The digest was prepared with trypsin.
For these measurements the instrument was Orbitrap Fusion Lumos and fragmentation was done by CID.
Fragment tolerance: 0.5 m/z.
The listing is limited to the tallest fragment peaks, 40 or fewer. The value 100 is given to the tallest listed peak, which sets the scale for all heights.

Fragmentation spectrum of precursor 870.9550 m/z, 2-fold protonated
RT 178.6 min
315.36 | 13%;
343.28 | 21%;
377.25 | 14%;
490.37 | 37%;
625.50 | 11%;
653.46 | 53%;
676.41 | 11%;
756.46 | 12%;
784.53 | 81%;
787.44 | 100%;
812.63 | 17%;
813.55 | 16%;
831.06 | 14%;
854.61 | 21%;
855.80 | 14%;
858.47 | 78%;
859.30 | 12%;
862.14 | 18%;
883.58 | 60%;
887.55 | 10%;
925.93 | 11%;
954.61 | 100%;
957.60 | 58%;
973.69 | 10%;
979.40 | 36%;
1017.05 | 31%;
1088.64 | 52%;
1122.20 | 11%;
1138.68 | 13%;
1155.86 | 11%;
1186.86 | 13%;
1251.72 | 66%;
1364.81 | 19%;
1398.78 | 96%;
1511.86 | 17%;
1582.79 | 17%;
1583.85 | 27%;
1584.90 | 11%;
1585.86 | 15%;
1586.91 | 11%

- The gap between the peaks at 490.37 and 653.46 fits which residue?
  Here the gap is 163.09, a match for tyrosine (Y) with its residue mass of 163.06.

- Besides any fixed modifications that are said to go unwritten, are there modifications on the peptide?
  Yes. The peptide carries the following: a TMT 6/10/11-plex tag on the N-terminus.

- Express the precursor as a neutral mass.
  Subtract 1.00728 from the m/z and multiply the result by 2: 1739.895 Da.

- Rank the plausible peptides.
  [TMT6plex]-LFYMVAPSPEAMR (very high, 99%)

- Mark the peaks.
  - 315.36: a1
- 343.28: b1
- 377.25: y3
- 490.37: b2
- 625.50: a3
- 653.46: b3
- 756.46: a4
- 784.53: b4
- 787.44: y7
- 858.47: y8
- 859.30: y8 isotope
- 862.14: prec-H2O++
- 883.58: b5
- 954.61: b6
- 957.60: y9
- 1088.64: y10
- 1138.68: b8
- 1251.72: y11
- 1364.81: b10
- 1398.78: y12

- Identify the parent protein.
  Pleckstrin homology-like domain family B member 3 (PHLDB3, Q6NSJ2), residues 612 to 624.